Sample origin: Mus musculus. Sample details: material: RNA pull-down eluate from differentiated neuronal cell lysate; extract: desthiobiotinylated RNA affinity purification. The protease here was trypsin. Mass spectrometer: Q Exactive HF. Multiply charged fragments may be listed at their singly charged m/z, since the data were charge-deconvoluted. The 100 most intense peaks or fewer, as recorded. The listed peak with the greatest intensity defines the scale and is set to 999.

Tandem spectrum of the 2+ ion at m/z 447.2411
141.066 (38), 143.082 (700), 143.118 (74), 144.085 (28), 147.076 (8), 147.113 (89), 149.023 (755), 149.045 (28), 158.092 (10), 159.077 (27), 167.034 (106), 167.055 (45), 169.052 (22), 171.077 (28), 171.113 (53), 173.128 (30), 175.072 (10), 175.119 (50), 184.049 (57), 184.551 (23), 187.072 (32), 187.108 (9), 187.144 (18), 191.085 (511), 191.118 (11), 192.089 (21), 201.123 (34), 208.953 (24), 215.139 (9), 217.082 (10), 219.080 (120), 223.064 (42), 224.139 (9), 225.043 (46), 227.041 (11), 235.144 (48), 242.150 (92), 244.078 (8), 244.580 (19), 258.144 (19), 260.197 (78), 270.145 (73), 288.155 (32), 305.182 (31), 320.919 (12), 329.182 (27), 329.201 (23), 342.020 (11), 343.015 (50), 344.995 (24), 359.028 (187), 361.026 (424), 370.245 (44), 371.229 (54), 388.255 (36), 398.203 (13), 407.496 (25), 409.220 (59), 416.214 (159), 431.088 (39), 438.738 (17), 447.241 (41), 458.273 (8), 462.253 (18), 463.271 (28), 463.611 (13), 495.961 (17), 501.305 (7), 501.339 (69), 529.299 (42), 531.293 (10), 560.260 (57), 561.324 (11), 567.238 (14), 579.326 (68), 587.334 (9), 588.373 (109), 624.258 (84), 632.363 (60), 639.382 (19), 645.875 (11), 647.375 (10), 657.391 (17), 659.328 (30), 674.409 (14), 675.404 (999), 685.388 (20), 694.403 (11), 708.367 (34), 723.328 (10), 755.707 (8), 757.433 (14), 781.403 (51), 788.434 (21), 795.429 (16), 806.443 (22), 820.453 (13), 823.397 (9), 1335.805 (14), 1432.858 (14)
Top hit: SMSSLQIK
Posterior probability: 99%
Error: -1.3 ppm
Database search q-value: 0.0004
From protein: ATP-dependent RNA helicase DDX19A (Ddx19a, Q61655)
Neutral mass: 892.468 Da
Identified fragments: y1 (147.113) | y2 (260.197) | y3 (388.255) | y4 (501.339) | y5 (588.373) | y6 (675.404) | y7 (806.443) | b2 (219.080) | y3-H2O (370.245) | y3-NH3 (371.229) | y6-H2O (657.391) | y6-H2O 2+ (329.201) | y7-H2O (788.434) | a2 (191.085) | precursor 2+ (447.241) | internal SSL-H2O (270.145) | internal SSL (288.155) | internal SLQ (329.182) | internal SSLQ (416.214) | a2 M+1 (192.089)